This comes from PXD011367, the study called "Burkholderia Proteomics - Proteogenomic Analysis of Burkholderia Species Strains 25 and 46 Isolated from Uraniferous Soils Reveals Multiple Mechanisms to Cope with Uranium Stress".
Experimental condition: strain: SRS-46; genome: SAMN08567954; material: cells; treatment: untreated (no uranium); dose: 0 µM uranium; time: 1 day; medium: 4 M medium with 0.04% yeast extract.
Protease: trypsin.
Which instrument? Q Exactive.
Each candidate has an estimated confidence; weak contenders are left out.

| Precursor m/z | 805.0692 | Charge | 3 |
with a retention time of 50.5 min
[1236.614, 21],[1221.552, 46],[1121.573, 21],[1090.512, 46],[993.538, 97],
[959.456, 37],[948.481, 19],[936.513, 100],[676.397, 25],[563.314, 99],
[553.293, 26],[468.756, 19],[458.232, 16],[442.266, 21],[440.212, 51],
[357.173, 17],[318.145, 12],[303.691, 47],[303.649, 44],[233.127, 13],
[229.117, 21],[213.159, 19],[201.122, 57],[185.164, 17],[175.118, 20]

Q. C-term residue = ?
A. R, that is, arginine.

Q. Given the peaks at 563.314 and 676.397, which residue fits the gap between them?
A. With a residue mass of 113.084, leucine or isoleucine (L/I) matches the gap of 113.083.

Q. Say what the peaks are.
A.
y1 175.118
y5 563.314
y6 676.397
y8 936.513
y8²⁺ 468.756
y9 993.538
y10 1121.573
y11 1236.614
b2 229.117
b3 357.173
b4 458.232
b4-H2O 440.212
b5-H2O 553.293
a2 201.122
internal GPY 318.145

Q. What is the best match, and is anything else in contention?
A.
#1 DIQTLYTNDLDQGPYISSTLR, probability 99%

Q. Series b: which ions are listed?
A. b2, b3 and b4.